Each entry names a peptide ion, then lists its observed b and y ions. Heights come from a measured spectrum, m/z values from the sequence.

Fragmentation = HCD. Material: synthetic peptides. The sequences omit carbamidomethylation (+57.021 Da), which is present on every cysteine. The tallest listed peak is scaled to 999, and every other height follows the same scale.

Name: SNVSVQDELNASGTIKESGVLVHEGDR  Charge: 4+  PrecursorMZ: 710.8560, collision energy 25
1177.5828;70 = y22^2
1114.5739;108 = b22^2
1113.5535;140 = y21^2
991.5187;104 = y19^2
934.9767;197 = y18^2
880.4472;175 = y25^3
877.9552;112 = y17^2
847.4244;587 = y24^3
842.4366;176 = y16^2
825.4213;87 = y7
818.4138;312 = y23^3
798.9207;67 = y15^2
785.3909;598 = y22^3
742.7048;243 = y21^3
719.8860;42 = y13^2
712.3373;261 = y6
704.3624;108 = y20^3
663.3441;49 = y12^2
661.3482;177 = y19^3
623.6536;74 = y18^3
615.3097;38 = b6
613.2689;97 = y5
585.6392;36 = y17^3
561.9602;37 = y16^3
487.2511;53 = b5
413.2143;36 = y7^2
388.1827;160 = b4
356.6723;29 = y6^2
347.1674;27 = y3
307.1381;68 = y5^2
301.1506;450 = b3
202.0822;999 = b2
175.1190;100 = y1
174.0873;32 = y3^2

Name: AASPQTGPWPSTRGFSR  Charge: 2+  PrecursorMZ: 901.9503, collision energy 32
1628.7816;122 = b16
1541.7495;73 = b15
1348.6757;106 = y12
1337.6597;68 = b13
1247.6279;96 = y11
1190.6066;94 = y10
907.4744;247 = y8
896.4261;108 = b9
866.4317;174 = y16^2
830.9131;407 = y15^2
787.3972;999 = y14^2
771.3784;95 = b15^2
723.3896;249 = y6
674.8415;181 = y12^2
624.3176;311 = y11^2
613.2940;131 = b7
595.8069;176 = y10^2
556.2725;79 = b6
466.2408;311 = y4
455.2249;86 = b5
454.2408;57 = y8^2
327.1663;278 = b4
262.1510;72 = y2
230.1135;194 = b3
175.1190;960 = y1
143.0815;205 = b2

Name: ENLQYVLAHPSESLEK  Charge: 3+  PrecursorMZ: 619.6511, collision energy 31
1372.7107;36 = y12
1209.6473;61 = y11
1110.5790;186 = y10
997.4949;184 = y9
926.4578;262 = y8
864.4518;22 = y15^2
807.4303;166 = y14^2
791.3990;46 = b14^2
789.3989;999 = y7
750.8883;237 = y13^2
692.3461;79 = y6
686.8590;921 = y12^2
648.2988;16 = b5
605.3273;597 = y11^2
555.7931;579 = y10^2
499.2511;176 = y9^2
485.2354;21 = b4
476.2715;105 = y4
463.7325;340 = y8^2
395.2031;106 = y7^2
389.2395;34 = y3
357.1768;150 = b3
276.1554;114 = y2
244.0928;547 = b2
147.1128;247 = y1

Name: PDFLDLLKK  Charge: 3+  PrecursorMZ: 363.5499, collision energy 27
729.4869;634 = y6
701.3505;70 = b6
616.4028;821 = y5
588.2664;837 = b5
501.3759;383 = y4
496.2948;293 = y8^2
473.2395;288 = b4
438.7813;239 = y7^2
388.2918;999 = y3
365.2471;121 = y6^2
360.1554;875 = b3
308.7050;86 = y5^2
275.2078;691 = y2
251.1916;596 = y4^2
213.0870;754 = b2
194.6496;90 = y3^2
147.1128;343 = y1

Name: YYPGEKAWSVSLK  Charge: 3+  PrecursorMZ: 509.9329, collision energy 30
1104.6047;27 = y10
1047.5834;13 = y9
918.5407;34 = y8
790.4457;90 = y7
719.4086;73 = y6
682.8641;28 = y12^2
601.3324;999 = y11^2
552.8060;118 = y10^2
533.3293;59 = y5
524.2953;17 = y9^2
459.7740;23 = y8^2
446.2973;18 = y4
395.7265;3 = y7^2
347.2289;64 = y3
327.1339;75 = b2
260.1969;38 = y2
147.1128;92 = y1

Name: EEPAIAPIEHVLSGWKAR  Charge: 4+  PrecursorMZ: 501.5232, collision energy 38
1392.7747;35 = y12
1295.7219;50 = y11
1182.6378;170 = y10
1053.5952;264 = y9
916.5363;536 = y8
824.4701;18 = y15^2
817.4679;999 = y7
788.9515;16 = y14^2
732.4095;316 = y13^2
704.3839;681 = y6
696.8909;476 = y12^2
648.3646;176 = y11^2
617.3518;255 = y5
591.8226;263 = y10^2
560.3303;94 = y4
527.3013;343 = y9^2
488.6088;56 = y13^3
464.9297;303 = y12^3
458.7718;82 = y8^2
432.5788;11 = y11^3
409.2376;84 = y7^2
374.2510;266 = y3
352.6956;92 = y6^2
351.8699;53 = y9^3
309.1795;45 = y5^2
280.6688;18 = y4^2
259.0925;137 = b2
246.1561;201 = y2
175.1190;284 = y1

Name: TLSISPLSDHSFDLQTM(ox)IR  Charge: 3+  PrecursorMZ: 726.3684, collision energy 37
1578.7581;21 = y13
1465.6740;51 = y12
1378.6420;65 = y11
1263.6150;123 = y10
1126.5562;343 = y9
1039.5240;196 = y8
981.9831;86 = y17^2
938.4671;40 = y16^2
892.4557;149 = y7
881.9250;225 = y15^2
838.4091;325 = y14^2
789.8827;83 = y13^2
777.4287;228 = y6
733.3406;135 = y12^2
689.8246;26 = y11^2
664.3447;134 = y5
632.3112;129 = y10^2
536.2861;174 = y4
435.2384;33 = y3
302.1711;328 = b3
288.2030;108 = y2
215.1390;999 = b2
175.1190;328 = y1

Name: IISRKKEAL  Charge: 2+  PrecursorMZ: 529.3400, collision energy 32
944.5887;361 = y8
926.5782;91 = b8
855.5411;229 = b7
831.5047;999 = y7
744.4727;55 = y6
726.4985;300 = b6
598.4035;140 = b5
588.3715;50 = y5
472.7980;995 = y8^2
470.3085;58 = b4
463.7927;834 = b8^2
460.2766;65 = y4
428.2742;462 = b7^2
416.2560;146 = y7^2
363.7529;125 = b6^2
227.1754;143 = b2
203.1390;194 = y2
132.1019;179 = y1

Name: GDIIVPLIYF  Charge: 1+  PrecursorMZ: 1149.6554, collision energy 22
984.5764;310 = b9
821.5131;496 = b8
751.4389;129 = y6
708.4291;122 = b7
652.3705;999 = y5
498.2922;301 = b5
399.2238;138 = b4

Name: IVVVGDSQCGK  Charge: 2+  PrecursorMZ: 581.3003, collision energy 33
1048.5092;52 = y10
958.4662;2 = b9
949.4407;581 = y9
850.3723;539 = y8
751.3040;797 = y7
694.2825;89 = y6
579.2555;206 = y5
524.7582;2 = y10^2
492.2235;34 = y4
468.3181;3 = b5
425.6898;32 = y8^2
411.2966;17 = b4
364.1649;189 = y3
312.2282;347 = b3
213.1598;999 = b2
204.1343;25 = y2
147.1128;20 = y1

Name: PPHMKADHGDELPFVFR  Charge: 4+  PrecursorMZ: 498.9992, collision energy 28
914.4301;8 = b8
786.8668;68 = b14^2
777.3712;22 = b7
665.3770;482 = y5
664.8062;863 = b12^2
632.6456;7 = y16^3
608.2642;999 = b11^2
568.3242;500 = y4
543.7429;175 = b10^2
486.2294;31 = b9^2
475.8908;23 = b13^3
457.7187;30 = b8^2
443.5399;48 = b12^3
421.2558;482 = y3
405.8452;196 = b11^3
362.8310;71 = b10^3
333.1921;648 = y5^2
332.1717;7 = b3
322.1874;182 = y2
195.1128;25 = b2
175.1190;71 = y1

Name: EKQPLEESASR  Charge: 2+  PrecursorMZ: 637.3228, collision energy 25
1099.5266;3 = b10
1016.5007;190 = y9
1012.4946;2 = b9
941.4575;1 = b8
888.4421;999 = y8
854.4254;5 = b7
791.3893;25 = y7
725.3828;14 = b6
678.3053;72 = y6
596.3402;13 = b5
572.8015;74 = y10^2
550.2669;13 = b10^2
549.2627;85 = y5
508.7540;117 = y9^2
483.2562;5 = b4
444.7247;37 = y8^2
420.2201;57 = y4
396.1983;11 = y7^2
386.2034;608 = b3
333.1881;11 = y3
262.1510;17 = y2
258.1448;172 = b2
175.1190;12 = y1

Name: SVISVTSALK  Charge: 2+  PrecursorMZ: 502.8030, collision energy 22
818.4982;999 = y8
745.4091;4 = b8
705.4141;686 = y7
618.3821;159 = y6
587.3399;6 = b6
519.3137;142 = y5
486.2922;10 = b5
459.2870;16 = y9^2
418.2660;39 = y4
409.7527;452 = y8^2
387.2238;41 = b4
331.2340;9 = y3
309.6947;2 = y6^2
300.1918;157 = b3
260.1969;10 = y2
187.1077;604 = b2
147.1128;23 = y1

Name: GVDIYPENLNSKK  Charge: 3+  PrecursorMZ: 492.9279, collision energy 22
1092.5684;18 = y9
929.5051;129 = y8
832.4523;7 = y7
710.3776;2 = y12^2
703.4097;8 = y6
665.8355;2 = b12^2
660.8433;999 = y11^2
603.3299;105 = y10^2
589.3668;3 = y5
548.2715;7 = b5
546.7878;361 = y9^2
476.2827;7 = y4
465.2562;190 = y8^2
416.7298;1 = y7^2
385.2082;15 = b4
362.2398;3 = y3
352.2085;4 = y6^2
275.2078;2 = y2
272.1241;69 = b3
157.0972;168 = b2
147.1128;6 = y1